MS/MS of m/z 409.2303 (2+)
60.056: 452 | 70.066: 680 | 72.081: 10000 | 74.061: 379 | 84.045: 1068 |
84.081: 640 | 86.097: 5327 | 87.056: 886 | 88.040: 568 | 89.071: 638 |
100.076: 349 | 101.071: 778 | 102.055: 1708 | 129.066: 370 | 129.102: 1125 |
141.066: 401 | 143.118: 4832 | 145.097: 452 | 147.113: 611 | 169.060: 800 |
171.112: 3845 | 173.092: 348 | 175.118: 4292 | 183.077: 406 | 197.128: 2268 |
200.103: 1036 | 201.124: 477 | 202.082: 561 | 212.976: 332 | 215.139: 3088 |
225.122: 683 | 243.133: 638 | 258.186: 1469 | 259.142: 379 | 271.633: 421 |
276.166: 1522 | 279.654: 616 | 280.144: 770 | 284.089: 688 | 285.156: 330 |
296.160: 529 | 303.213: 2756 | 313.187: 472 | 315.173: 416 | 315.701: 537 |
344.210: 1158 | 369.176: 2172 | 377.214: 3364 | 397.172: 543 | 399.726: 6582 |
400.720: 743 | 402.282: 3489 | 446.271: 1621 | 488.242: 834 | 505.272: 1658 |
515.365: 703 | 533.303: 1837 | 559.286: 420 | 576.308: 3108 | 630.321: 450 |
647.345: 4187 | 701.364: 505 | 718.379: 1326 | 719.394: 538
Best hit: VANSGITR
How sure: confident, 99%
Chemical formula: C33H60N12O12; Bond coverage: 6 of 7; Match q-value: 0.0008; Species: Bos taurus; Observed mass: 816.446 Da
Fragment assignments: 72.08 -> immonium V, 74.06 -> immonium T, 86.10 -> immonium L/I, 87.06 -> immonium N, 143.12 -> a2, 171.11 -> b2, 175.12 -> y1, 197.13 -> int IT-H2O, 202.08 -> int NS, 215.14 -> int IT, 259.14 -> y2-NH3, 276.17 -> y2, 285.16 -> b3, 315.17 -> y6-H2O^2+, 400.72 -> p-NH3^2+, 446.27 -> y4, 533.30 -> y5, 630.32 -> y6-NH3, 647.35 -> y6, 718.38 -> y7

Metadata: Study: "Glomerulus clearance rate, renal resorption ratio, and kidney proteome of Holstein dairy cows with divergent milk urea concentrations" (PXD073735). Source organism: Bos taurus. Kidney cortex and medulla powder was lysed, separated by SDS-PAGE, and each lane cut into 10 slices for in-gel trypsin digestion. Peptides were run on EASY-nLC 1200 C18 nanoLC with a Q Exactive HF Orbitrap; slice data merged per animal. Experimental condition: strain: German Holstein; material: kidney cortex and medulla; medium: total mixed ration, 15% crude protein. Enzymatic digestion was performed using trypsin. Acquired on Q Exactive HF.